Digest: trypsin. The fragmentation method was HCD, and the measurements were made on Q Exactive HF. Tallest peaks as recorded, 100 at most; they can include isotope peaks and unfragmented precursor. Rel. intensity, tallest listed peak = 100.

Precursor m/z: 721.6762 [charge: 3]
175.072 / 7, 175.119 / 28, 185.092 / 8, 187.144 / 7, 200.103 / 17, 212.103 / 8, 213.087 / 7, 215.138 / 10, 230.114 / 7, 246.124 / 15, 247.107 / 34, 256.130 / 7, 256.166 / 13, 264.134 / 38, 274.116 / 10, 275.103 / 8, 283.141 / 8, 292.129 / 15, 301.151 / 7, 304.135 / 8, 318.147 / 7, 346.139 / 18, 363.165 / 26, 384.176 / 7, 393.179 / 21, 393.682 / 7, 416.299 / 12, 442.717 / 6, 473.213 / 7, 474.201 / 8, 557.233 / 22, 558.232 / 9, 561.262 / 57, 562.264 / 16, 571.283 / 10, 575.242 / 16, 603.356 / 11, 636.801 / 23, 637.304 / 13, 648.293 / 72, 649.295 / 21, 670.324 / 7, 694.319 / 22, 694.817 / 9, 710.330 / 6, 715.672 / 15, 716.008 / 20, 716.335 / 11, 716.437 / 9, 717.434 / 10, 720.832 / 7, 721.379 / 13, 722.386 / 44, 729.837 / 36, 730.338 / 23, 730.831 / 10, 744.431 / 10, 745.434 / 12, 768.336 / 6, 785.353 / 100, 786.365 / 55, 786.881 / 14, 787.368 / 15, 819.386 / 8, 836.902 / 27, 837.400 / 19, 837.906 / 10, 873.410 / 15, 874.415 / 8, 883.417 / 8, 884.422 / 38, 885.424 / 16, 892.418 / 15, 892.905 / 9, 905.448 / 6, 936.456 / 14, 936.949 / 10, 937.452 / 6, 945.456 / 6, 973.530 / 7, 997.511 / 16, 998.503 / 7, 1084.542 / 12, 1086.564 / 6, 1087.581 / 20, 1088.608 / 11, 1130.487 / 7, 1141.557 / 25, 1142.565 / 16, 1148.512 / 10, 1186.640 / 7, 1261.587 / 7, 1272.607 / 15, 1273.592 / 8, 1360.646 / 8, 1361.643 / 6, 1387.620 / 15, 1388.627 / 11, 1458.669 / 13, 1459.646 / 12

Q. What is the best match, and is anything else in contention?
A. QYAQTLADMGSLVHSPSSDR
Confidence in the match: confident
Could also be: none

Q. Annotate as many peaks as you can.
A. 175.12 (y1) | 561.26 (y5) | 648.29 (y6) | 785.35 (y7) | 393.18 (y7^2) | 884.42 (y8) | 442.72 (y8^2) | 997.51 (y9) | 1084.54 (y10) | 1141.56 (y11) | 571.28 (y11^2) | 1272.61 (y12) | 636.80 (y12^2) | 1387.62 (y13) | 694.32 (y13^2) | 1458.67 (y14) | 729.84 (y14^2) | 836.90 (y16^2) | 936.46 (y18^2) | 292.13 (b2) | 363.17 (b3) | 768.34 (y7-NH3) | 384.18 (y7-H2O^2) | 892.42 (y17-NH3^2) | 274.12 (b2-H2O) | 275.10 (b2-NH3) | 346.14 (b3-NH3) | 473.21 (b4-H2O) | 474.20 (b4-NH3) | 575.24 (b5-NH3) | 873.41 (b8-H2O) | 1148.51 (b11-H2O) | 1261.59 (b12-H2O) | 1360.65 (b13-H2O) | 264.13 (a2) | 715.67 (prec-H2O^3) | 175.07 (internal-SS) | 185.09 (internal-SP) | 187.14 (internal-TL-CO) | 200.10 (internal-AQ) | 212.10 (internal-QT-H2O) | 215.14 (internal-TL) | 230.11 (internal-QT) | 283.14 (internal-AQT-H2O) | 301.15 (internal-AQT) | 393.68 (y7^2 M+1) | 562.26 (y5 M+1) | 637.30 (y12^2 M+1) | 649.30 (y6 M+1) | 694.82 (y13^2 M+1) | 716.01 (prec-H2O^3 M+1) | 730.34 (y14^2 M+1) | 837.40 (y16^2 M+1) | 837.91 (y16^2 M+2) | 874.42 (b8-H2O M+1) | 885.42 (y8 M+1) | 936.95 (y18^2 M+1) | 937.45 (y18^2 M+2) | 1142.57 (y11 M+1) | 1361.64 (b13-H2O M+1) | 1388.63 (y13 M+1)